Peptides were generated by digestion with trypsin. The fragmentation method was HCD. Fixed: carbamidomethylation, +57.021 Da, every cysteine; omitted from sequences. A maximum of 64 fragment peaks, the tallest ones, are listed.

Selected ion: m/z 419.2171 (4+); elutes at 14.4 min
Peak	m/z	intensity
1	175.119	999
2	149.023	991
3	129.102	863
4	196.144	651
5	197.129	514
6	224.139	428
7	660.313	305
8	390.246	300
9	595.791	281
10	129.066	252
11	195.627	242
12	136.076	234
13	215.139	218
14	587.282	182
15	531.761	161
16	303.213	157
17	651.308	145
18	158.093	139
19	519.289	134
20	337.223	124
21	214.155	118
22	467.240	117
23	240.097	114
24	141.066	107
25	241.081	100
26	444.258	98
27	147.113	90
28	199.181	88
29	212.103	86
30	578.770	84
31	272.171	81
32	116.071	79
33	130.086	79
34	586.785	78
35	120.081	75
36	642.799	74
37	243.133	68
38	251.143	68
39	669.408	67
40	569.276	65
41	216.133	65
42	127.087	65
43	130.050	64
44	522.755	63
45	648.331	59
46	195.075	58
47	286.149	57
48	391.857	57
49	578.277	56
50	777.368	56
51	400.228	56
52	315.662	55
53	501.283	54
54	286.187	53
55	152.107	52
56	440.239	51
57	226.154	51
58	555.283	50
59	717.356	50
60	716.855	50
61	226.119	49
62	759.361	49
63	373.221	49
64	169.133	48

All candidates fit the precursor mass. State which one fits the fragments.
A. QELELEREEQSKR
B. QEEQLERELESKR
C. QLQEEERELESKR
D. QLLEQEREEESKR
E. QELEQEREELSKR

QLLEQEREEESKR, choice D. The matched b and y ions number 6 for A, 7 for B, 8 for C, 12 for D and 5 for E.

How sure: 0.99
Interpreted peaks: y1 = 175.119, b2-18 = 224.139, y10(2+) = 660.313, y3 = 390.246, y9(2+) = 595.791, y3(2+) = 195.627, int. LE-28 = 215.139, y9-17(2+) = 587.282, y8(2+) = 531.761, y2 = 303.213, y10-18(2+) = 651.308, y1-17 = 158.093, y4 = 519.289, b3-18 = 337.223, a2 = 214.155, y7(2+) = 467.240, y9-18(2+) = 586.785, int. LE = 243.133, y4-18(2+) = 251.143, b9-18(2+) = 569.276, int. SK = 216.133, y8-18(2+) = 522.755, y5 = 648.331, int. ER = 286.149, y6 = 777.368, y5-18(2+) = 315.662, y2-17 = 286.187, b7-18(2+) = 440.239, y11(2+) M+1 = 717.356, y11(2+) = 716.855, y6-18 = 759.361, y3-17 = 373.221